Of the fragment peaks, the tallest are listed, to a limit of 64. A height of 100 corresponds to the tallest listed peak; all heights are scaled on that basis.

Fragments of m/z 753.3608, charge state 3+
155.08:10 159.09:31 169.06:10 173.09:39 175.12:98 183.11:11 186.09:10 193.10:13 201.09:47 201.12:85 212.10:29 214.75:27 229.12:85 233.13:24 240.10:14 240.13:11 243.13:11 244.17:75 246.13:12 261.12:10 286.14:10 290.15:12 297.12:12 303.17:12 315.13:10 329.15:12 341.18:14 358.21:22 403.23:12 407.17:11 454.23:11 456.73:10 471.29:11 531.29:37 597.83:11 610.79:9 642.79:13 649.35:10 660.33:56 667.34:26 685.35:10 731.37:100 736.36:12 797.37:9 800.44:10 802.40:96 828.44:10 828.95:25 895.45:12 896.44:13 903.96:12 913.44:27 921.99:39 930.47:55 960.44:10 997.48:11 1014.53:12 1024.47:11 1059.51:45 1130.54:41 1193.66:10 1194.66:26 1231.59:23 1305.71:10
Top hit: EALEKNPNMTAEQAAEQLDR
Conf.: 99%
Alternative assignments: n/a
Modified residues: none
Chemical formula: C92H152N28O36S
Calculated monoisotopic mass: 2257.0645 Da
Mass error: -1.7 ppm
Matched intensity: 50%
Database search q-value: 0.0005
Order not shown by the fragments: E1-A2, L3-N6, P7-N8
Fragment ions: 731.37 y6, 175.12 y1, 802.40 y7, 660.33 y5, 930.47 y8, 201.09 b2, 1059.51 y9, 1130.54 y10, 173.09 a2, 531.29 y4, 212.10 int. NP, 913.44 y8-NH3, 667.34 b6-H2O, 1231.59 y11, 896.44 b8, 403.23 y3, 290.15 y2, 329.15 int. AEQ, 243.13 int. LE, 456.73 y8-H2O++, 685.35 b6
Looks chimeric with: VEGQWGYIQHAESGKIINPK, 3+, precursor 752.06. Ions: 229.12 b2, 244.17 y2, 286.14 b3, 358.21 y3, 471.29 y4, 1193.66 y11

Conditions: The material is from Dreissena polymorpha. Enzyme used for proteolysis: trypsin. Note that the instrument was Q Exactive HF.